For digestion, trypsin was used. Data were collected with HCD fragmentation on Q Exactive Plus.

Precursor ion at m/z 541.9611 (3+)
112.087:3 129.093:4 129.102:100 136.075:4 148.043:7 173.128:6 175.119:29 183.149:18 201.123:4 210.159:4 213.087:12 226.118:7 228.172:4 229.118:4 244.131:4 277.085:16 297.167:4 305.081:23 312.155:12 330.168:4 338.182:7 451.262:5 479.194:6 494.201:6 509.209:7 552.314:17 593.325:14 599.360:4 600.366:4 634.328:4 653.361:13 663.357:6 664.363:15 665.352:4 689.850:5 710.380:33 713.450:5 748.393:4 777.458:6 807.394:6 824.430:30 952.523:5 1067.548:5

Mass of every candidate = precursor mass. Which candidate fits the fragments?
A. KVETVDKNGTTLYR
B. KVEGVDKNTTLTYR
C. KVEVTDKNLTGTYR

Candidate A: KVETVDKNGTTLYR. Matches (b and y ions) = 12 for A, 8 for B and 10 for C.

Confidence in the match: 99%
Peak labels: 112.09: R-NH3 immonium, 136.08: Y immonium, 175.12: y1, 210.16: b2-H2O, 228.17: b2, 312.16: internal-VET-H2O, 330.17: internal-VET, 338.18: y2, 451.26: y3, 552.31: y4, 634.33: y11++, 653.36: y5, 689.85: y12-H2O++, 710.38: y6, 748.39: y13++, 807.39: y7-NH3, 824.43: y7, 952.52: y8, 1067.55: y9